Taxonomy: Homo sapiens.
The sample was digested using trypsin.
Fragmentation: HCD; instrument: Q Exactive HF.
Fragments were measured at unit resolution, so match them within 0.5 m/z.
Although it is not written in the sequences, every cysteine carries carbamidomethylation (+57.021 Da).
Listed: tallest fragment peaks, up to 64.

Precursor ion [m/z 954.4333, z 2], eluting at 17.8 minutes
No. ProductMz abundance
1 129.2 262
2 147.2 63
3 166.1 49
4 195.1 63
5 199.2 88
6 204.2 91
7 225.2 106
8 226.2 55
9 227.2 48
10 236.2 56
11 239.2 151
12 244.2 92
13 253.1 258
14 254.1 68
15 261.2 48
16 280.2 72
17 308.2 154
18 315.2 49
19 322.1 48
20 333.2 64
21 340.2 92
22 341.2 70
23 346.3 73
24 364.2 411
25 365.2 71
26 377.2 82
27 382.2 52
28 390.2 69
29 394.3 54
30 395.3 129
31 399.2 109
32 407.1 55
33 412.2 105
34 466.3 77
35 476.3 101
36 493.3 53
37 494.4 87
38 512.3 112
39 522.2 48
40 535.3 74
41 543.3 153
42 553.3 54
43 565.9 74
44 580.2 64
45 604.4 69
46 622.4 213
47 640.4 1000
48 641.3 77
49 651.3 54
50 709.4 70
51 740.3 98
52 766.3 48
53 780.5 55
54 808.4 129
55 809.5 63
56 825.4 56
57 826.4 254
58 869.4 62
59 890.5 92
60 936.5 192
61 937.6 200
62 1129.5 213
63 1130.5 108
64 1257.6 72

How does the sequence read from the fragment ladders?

At charge 2+, a precursor m/z of 954.4333 gives a neutral mass of 1906.852 Da.

Beginning at water plus a proton (19.018), read the y ions from the C-terminus:
y1 147.2: +128.2 = K/Q
y2 204.2: +57.0 = G
y3 364.2: +160.0 = C(+57.02)
y4 493.3: +129.1 = E
y5 580.2: +86.9 = S
y6 740.3: +160.1 = C(+57.02)
y7 869.4: +129.1 = E
y9 1129.5: +260.1 = perhaps E + M, or F + L/I, or L/I + M(+15.99), or P + Y (order unknown)
y10 1257.6: +128.1 = K/Q
Delta (MH+ - last y): 650.3 = an unassigned stretch

b series read N-terminus first; origin at a proton (1.007):
b2 227.2: +226.2 = perhaps E + P, or L/I + L/I (order unknown)
b(n) 522.2: +295.0 = an unassigned stretch
b(n) 651.3: +129.1 = E

What the steps support is (226.2 Da)(295.0 Da)E(K/Q)(260.1 Da)ECSECG(K/Q); they leave the rest open.

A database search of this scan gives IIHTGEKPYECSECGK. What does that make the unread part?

226.2 Da is II, whose residues add up to 226.168.
295.0 Da is HTG, whose residues add up to 295.128.
260.1 Da is PY, whose residues add up to 260.116.
The whole peptide comes to 1906.855 Da, against 1906.852 measured.

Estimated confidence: fairly confident, 95%
Peaks accounted for:
147.2	y1
204.2	y2
364.2	y3
493.3	y4
580.2	y5
740.3	y6
869.4	y7
1129.5	y9
1257.6	y10
227.2	b2
522.2	b5
651.3	b6
129.2	y1-H2O
476.3	y4-NH3
346.3	b3-H2O
199.2	a2
494.4	a5
365.2	y3 13C
1130.5	y9 13C